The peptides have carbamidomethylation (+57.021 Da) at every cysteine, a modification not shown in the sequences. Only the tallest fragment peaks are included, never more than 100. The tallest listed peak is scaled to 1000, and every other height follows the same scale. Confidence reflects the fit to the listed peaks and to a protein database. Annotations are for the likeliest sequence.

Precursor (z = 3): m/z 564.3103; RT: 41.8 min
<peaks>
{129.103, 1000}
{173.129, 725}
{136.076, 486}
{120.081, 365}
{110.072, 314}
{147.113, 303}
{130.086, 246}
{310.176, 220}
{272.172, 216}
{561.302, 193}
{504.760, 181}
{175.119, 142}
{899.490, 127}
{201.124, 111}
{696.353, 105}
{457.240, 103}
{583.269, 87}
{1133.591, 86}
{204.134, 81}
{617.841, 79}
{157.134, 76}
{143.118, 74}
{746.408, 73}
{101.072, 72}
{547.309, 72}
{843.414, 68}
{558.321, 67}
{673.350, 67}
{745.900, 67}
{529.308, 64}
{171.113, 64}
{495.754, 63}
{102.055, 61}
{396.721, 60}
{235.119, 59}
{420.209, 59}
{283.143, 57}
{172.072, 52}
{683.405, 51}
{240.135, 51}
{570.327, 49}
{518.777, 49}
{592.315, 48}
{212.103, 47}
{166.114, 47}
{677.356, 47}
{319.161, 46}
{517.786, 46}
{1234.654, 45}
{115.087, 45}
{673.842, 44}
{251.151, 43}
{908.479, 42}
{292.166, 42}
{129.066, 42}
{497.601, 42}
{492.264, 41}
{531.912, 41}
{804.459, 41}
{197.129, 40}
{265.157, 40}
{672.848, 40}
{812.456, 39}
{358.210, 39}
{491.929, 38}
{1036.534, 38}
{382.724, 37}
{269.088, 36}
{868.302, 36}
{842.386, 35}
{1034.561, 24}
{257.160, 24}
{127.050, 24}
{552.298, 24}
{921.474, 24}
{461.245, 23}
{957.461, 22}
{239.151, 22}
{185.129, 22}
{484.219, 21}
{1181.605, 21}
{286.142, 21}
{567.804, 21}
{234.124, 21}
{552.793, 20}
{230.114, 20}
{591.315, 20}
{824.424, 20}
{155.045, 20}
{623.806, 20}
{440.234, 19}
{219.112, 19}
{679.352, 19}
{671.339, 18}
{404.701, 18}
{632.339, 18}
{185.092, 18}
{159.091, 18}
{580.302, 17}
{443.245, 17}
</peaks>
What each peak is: 147.113 is y(1) +K, 310.176 is y(2) +Y, 457.240 is y(3) +F, 570.327 is y(4) +I, 683.405 is y(5) +I, 812.456 is y(6) +E, 899.490 is y(7) +S, 1036.534 is y(8) +H, 518.777 is y(8)++, 1133.591 is y(9) +P, 1234.654 is y(10) +T, 745.900 is y(12)++ +KQ, 497.601 is y(12)+++, 201.124 is b(2) +SL, 558.321 is b(5) +KQT, 396.721 is b(7)++ +PH, 440.234 is b(8)++ +S, 504.760 is b(9)++ +E, 561.302 is b(10)++ +I, 617.841 is b(11)++ +I, 129.103 is y(1)-H2O, 130.086 is y(1)-NH3, 292.166 is y(2)-H2O, 672.848 is y(11)-H2O++, 673.350 is y(11)-NH3++, 495.754 is b(9)-H2O++, 552.298 is b(10)-H2O++, 552.793 is b(10)-NH3++, 173.129 is a(2), 212.103 is internal-QT-H2O, 230.114 is internal-QT, 235.119 is internal-PH, 257.160 is internal-KQ, 358.210 is internal-KQT, 677.356 is internal-PHSEII, 101.072 is immonium Q, 102.055 is immonium E, 110.072 is immonium H, 120.081 is immonium F, 136.076 is immonium Y, 746.408 is y(12)++ isotope
Best candidate: SLKQTPHSEIIFYK 0.99
Theoretical neutral mass: 1689.9090 Da | Precursor mass error: +0.0 ppm | Explained intensity: 69% | Bond coverage: 11 of 13 | Precursor neutral mass: 1689.909 Da | Residues whose order the peaks leave open: S1-L2, K3-Q4

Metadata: The sample was obtained from Homo sapiens. Experimental condition: material: peripheral blood mononuclear cells; treatment: inflammatory stimulation plus dexamethasone; extract: nuclear proteins; method: Q Exactive LC-MS/MS. The protein sample was treated with trypsin for digestion. Fragmented using HCD.